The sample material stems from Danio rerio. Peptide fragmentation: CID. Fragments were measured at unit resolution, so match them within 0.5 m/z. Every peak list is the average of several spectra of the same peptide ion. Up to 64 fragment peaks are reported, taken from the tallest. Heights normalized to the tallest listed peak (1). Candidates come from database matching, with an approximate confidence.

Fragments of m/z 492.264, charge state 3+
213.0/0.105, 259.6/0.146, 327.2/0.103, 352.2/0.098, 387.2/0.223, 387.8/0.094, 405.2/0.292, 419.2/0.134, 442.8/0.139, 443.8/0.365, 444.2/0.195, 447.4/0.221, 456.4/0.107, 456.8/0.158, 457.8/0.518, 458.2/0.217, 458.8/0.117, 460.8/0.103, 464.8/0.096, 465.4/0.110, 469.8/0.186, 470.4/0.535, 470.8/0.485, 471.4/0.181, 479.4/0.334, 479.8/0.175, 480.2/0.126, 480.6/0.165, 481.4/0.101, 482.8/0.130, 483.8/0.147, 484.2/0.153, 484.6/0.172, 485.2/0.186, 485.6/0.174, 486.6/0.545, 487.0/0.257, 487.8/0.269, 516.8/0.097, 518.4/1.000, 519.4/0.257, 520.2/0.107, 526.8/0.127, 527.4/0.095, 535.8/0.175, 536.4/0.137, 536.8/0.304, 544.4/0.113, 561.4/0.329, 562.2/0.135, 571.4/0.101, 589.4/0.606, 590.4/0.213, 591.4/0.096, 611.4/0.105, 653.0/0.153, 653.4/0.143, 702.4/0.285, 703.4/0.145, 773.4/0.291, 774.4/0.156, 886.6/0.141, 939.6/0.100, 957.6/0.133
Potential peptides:
1. VAYINPDLALEEK, 0.99
PTMs: none; Theoretical neutral mass: 1473.7715 Da; Share of listed intensity explained: 52%; Cleavages seen: 7 of 12
Fragment annotation: 387.2 b7^2 or y3-18; 405.2 y3; 443.8 b8^2; 447.4 b4; 457.8 y8^2; 470.4 b9-18^2; 479.4 b9^2; 486.6 parent-18^3; 518.4 y4; 519.4 y4 isotope; 535.8 b10^2; 561.4 b5; 571.4 y10^2 or y5-18; 589.4 y5; 590.4 y5 isotope; 653.0 y11^2; 702.4 y6; 703.4 y6 isotope; 773.4 b7; 774.4 b7 isotope; 886.6 b8; 957.6 b9